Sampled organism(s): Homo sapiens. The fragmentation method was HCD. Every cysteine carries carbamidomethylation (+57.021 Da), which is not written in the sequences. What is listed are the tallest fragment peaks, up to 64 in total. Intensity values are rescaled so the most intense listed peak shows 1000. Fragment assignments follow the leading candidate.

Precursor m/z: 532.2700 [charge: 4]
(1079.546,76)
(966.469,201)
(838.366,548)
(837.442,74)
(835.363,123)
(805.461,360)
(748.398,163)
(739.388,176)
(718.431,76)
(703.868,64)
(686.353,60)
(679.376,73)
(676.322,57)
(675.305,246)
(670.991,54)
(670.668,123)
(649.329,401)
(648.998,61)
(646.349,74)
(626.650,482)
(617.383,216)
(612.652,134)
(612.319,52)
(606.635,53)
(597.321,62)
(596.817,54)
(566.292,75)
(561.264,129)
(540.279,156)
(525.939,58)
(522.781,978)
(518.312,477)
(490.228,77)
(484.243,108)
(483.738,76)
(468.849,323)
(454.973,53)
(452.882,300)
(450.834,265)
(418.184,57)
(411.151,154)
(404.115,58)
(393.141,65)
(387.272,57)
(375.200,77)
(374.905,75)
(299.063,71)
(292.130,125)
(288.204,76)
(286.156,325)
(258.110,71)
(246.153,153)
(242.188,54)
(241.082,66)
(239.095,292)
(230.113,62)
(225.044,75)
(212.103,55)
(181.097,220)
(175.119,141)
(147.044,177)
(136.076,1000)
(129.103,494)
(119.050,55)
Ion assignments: [(136.076, "Imm-Y"), (838.366, "y7"), (675.305, "y6"), (966.469, "y8"), (739.388, "y13 2+"), (540.279, "y9 2+"), (246.153, "y2"), (175.119, "y1"), (561.264, "y5"), (292.130, "b2"), (835.363, "b7"), (375.200, "y3"), (490.228, "y4"), (1079.546, "y9"), (483.738, "y8 2+"), (646.349, "y11 2+"), (703.868, "y12 2+"), (597.321, "y10 2+ iso1"), (418.184, "b7 2+"), (596.817, "y10 2+"), (612.319, "y16 3+")]
Possible identities:
#1 YQDNKADVILKYNADEAR 0.99
PTMs: none | Formula: C92H144N26O32 | Mass error: +3.2 ppm | Share of listed intensity explained: 33% | Precursor neutral mass: 2125.051 Da | Order not shown by the fragments: Y1-Q2, D3-K5